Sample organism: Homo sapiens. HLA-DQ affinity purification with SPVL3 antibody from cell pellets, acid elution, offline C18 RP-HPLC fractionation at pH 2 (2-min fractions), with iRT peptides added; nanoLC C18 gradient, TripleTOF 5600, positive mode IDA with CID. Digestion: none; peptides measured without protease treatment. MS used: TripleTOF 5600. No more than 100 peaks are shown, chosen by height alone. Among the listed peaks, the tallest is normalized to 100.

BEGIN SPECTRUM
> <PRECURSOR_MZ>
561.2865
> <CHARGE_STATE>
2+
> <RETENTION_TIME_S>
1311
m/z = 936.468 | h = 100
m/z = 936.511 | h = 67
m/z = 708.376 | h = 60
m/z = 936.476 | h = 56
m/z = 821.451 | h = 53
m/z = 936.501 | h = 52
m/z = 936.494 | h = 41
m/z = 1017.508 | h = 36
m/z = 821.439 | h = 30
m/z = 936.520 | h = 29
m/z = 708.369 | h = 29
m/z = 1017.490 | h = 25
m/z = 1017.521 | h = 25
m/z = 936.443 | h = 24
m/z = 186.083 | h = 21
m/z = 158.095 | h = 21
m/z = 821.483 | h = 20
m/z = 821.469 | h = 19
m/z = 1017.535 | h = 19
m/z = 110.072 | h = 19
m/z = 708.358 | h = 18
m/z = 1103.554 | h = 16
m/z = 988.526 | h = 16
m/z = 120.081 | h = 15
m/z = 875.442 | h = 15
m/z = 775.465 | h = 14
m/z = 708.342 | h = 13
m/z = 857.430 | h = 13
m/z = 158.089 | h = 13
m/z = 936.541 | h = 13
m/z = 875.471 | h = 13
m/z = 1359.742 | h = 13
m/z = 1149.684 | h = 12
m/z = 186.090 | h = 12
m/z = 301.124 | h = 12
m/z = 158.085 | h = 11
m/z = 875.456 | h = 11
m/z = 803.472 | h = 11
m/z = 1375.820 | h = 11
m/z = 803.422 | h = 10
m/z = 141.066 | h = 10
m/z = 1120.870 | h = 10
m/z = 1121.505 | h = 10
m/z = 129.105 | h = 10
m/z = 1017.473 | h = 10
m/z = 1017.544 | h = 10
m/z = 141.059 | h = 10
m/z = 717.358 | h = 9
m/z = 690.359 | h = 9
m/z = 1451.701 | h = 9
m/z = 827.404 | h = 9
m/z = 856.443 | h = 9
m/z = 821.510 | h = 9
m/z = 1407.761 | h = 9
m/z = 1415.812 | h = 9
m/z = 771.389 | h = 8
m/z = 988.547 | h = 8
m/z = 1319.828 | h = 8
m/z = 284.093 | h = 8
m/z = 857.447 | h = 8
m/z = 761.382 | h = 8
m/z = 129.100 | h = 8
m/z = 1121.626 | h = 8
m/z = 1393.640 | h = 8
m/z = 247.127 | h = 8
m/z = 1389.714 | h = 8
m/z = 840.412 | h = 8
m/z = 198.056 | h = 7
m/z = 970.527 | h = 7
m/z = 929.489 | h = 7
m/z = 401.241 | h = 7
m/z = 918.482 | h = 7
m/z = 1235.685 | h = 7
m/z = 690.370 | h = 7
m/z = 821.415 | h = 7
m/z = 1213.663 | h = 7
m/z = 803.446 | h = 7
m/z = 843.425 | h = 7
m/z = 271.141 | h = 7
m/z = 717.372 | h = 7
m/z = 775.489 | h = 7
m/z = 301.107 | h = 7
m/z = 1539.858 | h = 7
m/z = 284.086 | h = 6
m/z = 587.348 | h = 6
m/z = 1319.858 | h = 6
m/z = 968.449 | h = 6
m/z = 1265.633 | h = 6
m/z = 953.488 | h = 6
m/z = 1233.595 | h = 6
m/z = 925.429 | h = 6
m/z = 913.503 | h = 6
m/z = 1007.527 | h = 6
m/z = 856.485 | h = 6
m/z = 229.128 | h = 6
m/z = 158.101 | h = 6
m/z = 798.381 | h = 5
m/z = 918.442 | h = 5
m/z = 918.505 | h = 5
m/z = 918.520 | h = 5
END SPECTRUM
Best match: NADLFRGTLD, 99%
Molecular formula: C48H76N14O17
Bonds covered: 7 of 9
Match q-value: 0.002
Protein match: Heat shock cognate 71 kDa protein (HSPA8, P11142)
Position in protein: 306-315
Neutral mass: 1120.558 Da
Fragment ions: y8 = 936.48, y7 = 821.45, y6 = 708.37, a2 = 158.10, b9 = 988.53, imm. F = 120.08, b8 = 875.44, b8-18 = 857.43, b2 = 186.09, y6-18 = 690.36, y2 = 247.13, b9-18 = 970.53, y8-18 = 918.48, y7-18 = 803.45, b6 = 717.37, b3 = 301.11, b3-17 = 284.09, y9 = 1007.53